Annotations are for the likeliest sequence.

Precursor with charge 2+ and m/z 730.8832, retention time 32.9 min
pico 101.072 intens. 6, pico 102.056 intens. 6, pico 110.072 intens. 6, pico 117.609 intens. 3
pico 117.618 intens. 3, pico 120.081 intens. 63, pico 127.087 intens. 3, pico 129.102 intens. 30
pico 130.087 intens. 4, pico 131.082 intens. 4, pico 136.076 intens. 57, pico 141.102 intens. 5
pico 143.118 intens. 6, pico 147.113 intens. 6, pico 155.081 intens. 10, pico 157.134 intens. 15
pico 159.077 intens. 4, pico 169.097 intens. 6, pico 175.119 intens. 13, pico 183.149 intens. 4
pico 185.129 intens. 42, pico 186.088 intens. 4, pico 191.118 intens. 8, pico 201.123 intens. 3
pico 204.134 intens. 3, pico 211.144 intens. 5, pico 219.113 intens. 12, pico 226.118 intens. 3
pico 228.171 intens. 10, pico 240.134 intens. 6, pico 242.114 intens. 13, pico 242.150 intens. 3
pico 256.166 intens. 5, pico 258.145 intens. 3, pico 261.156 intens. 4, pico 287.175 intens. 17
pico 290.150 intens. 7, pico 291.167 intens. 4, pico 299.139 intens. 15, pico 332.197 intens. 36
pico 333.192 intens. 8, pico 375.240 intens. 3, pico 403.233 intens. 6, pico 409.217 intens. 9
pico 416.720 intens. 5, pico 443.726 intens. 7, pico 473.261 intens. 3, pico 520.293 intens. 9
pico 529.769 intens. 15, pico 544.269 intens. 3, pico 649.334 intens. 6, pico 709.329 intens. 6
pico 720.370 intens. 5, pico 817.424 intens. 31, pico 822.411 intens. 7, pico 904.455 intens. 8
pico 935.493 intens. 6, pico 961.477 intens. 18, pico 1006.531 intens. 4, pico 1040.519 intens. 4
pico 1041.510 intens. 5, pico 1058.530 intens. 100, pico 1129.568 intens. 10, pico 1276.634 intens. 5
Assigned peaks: y1 +R = 175.119; y4 +TML = 520.293; y5 +E = 649.334; y6 +A = 720.370; y7 +P = 817.424; y7(2+) = 409.217; y8 +S = 904.455; y9 +G = 961.477; y10 +P = 1058.530; y10(2+) = 529.769; y11 +A = 1129.568; y12 +F = 1276.634; b2 +IA = 185.129; b3 +F = 332.197; b4 +A = 403.233; y8-18(2+) = 443.726; y10-18 = 1040.519; y10-17 = 1041.510; a2 = 157.134; a4 = 375.240; internal-PG-28 = 127.087; internal-AP-28 = 141.102; internal-PG = 155.081; internal-AP = 169.097; internal-AF-28 = 191.118; internal-AF = 219.113; internal-APG = 226.118; internal-PGS = 242.114; internal-AFA = 290.150; immonium E = 102.056; immonium F = 120.081
Suggested sequence: IAFAPGSPAETMLR (firm)
Molecular formula: C65H105N17O19S | Intensity explained: 65% | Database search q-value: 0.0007 | Stretches of unproven order: I1-A2, T11-L13
Probable second peptide in the scan: NDGPAALIFNDGTR (2+), giving y6 = 709.329; y7 = 822.411; y8 = 935.493; y9 = 1006.531

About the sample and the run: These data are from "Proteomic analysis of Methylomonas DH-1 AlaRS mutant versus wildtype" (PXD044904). Sample source (organism): Methylomonas sp. Cell lysate proteins (100 µg) in TEAB reduced with DTT, alkylated with IAA, trypsin-digested, desalted on Oasis HLB; nanoLC on PepMap C18 50 cm, 130 min gradient; Q Exactive Plus positive mode, data-dependent top 12. The enzyme used for digestion was trypsin. Acquisition details: instrument Q Exactive Plus, fragmentation HCD.